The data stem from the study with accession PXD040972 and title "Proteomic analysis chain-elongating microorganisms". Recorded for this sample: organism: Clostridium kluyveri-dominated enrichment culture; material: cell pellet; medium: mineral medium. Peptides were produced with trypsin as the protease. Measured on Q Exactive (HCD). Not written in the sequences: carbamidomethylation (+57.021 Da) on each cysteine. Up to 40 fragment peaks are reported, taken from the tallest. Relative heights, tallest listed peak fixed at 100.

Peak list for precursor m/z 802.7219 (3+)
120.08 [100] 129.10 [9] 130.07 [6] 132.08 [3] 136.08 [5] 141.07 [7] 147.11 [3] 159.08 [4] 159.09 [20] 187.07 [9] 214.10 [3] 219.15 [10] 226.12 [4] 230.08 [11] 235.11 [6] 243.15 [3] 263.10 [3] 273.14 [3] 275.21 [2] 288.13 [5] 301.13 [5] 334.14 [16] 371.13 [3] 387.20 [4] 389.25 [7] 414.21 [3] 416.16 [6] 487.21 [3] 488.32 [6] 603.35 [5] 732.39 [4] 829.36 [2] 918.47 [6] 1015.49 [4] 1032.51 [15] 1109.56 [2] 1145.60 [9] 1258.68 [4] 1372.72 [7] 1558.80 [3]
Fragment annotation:
| m/z | ion |
|---|---|
| 120.08 | imm(F) |
| 129.10 | y1-H2O |
| 147.11 | y1 |
| 159.08 | a2 |
| 159.09 | imm(W) |
| 187.07 | b2 |
| 230.08 | int. N(deam)N |
| 235.11 | int. DF-CO |
| 243.15 | int. NK |
| 263.10 | int. DF |
| 273.14 | int. NW-CO |
| 275.21 | y2 |
| 301.13 | int. NW |
| 334.14 | b3 |
| 389.25 | y3 |
| 414.21 | int. WNL |
| 416.16 | int. N(deam)NW |
| 487.21 | int. NWW |
| 488.32 | y4 |
| 603.35 | y5 |
| 732.39 | y6 |
| 918.47 | y7 |
| 1015.49 | y8-NH3 |
| 1032.51 | y8 |
| 1145.60 | y9 |
| 1258.68 | y10 |
| 1372.72 | y11 |
| 1558.80 | y12 |
Call: ADFVN(deam)NWWNLINWEDVNKK
Probability correct: 40%
Not ruled out: ADFVNN(deam)WWNLINWEDVNKK, probability 35%; ADFVNNWWNLINWEDVNKK isolated at M+1, probability 20%